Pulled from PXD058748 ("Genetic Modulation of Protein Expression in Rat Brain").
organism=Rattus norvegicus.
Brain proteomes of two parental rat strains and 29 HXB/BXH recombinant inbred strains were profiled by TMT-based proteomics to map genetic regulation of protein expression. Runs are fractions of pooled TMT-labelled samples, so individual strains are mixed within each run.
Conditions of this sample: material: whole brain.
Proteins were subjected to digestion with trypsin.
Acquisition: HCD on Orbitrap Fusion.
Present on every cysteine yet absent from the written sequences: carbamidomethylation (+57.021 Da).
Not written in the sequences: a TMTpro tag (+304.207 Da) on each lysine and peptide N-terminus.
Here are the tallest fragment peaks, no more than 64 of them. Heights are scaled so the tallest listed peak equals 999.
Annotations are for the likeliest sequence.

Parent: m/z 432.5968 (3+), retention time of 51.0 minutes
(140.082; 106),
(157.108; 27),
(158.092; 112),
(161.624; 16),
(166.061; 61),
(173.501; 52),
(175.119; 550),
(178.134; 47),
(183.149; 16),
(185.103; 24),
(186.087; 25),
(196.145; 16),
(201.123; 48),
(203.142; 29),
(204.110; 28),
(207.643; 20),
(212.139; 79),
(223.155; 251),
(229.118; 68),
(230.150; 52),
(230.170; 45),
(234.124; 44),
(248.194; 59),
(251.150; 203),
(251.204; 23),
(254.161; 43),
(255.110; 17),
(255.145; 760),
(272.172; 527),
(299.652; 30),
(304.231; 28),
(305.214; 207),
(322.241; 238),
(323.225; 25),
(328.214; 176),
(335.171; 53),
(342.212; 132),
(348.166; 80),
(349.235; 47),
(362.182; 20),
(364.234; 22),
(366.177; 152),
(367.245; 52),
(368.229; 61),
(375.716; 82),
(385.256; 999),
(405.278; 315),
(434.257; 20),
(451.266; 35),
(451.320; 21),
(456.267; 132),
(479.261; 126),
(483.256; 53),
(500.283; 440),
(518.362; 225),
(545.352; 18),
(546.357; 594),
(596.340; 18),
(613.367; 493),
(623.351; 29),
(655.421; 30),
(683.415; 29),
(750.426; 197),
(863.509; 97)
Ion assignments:
385.256 y3
255.145 y2-NH3
546.357 b2
175.119 y1
272.172 y2
613.367 y5
500.283 y4
405.278 a1
223.155 int(IH-CO)
518.362 a2
305.214 whole tag
251.150 int(IH)
750.426 y6
366.177 int(HID)
342.212 b3^2+
456.267 b5^2+
479.261 int(IHID)
158.092 y1-NH3
863.509 y7
375.716 y6^2+
229.118 int(ID)
368.229 y3-NH3
483.256 y4-NH3
367.245 y3-H2O
201.123 int(ID-CO)
254.161 y2-H2O
655.421 a3
683.415 b3
157.108 y1-H2O
364.234 int(IHI)
596.340 y5-NH3
Suggested sequence: QIHIDIPR [high]
Modifications: only the fixed ones
Mass error: +0.3 ppm
Explained intensity: 82%
Bonds covered: 7 of 7
Order not shown by the fragments: none